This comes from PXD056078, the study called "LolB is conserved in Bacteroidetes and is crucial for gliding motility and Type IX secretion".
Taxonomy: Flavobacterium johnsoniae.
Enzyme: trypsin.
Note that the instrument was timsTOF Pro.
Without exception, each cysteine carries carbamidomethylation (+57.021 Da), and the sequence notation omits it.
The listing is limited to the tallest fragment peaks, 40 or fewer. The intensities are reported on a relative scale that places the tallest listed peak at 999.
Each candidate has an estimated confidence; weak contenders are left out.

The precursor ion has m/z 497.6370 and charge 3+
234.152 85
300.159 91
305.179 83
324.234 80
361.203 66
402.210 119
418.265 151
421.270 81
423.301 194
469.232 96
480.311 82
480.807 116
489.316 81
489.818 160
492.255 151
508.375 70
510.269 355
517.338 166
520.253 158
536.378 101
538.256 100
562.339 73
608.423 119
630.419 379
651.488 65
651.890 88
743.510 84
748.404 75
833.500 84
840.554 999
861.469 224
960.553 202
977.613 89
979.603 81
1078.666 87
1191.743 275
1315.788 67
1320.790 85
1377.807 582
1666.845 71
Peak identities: 305.179 [y(3) +ASK]; 418.265 [y(4) +L]; 517.338 [y(5) +V]; 630.419 [y(6) +L]; 743.510 [y(7) +I]; 840.554 [y(8) +P]; 977.613 [y(9) +H]; 489.316 [y(9)²⁺]; 1078.666 [y(10) +T]; 1191.743 [y(11) +I]; 1320.790 [y(12) +E]; 1377.807 [y(13) +G]; 300.159 [b(3) +LGE]; 748.404 [b(7)]; 861.469 [b(8) +I]; 480.311 [y(9)-H2O²⁺]; 480.807 [y(9)-NH3²⁺]; 651.890 [y(12)-H2O²⁺]; 536.378 [internal PILVL]
Shortlist:
* LGEITHPILVLASK (prob. 99%)
Formula: C69H119N17O19 | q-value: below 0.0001 | Taxon: Flavobacterium johnsoniae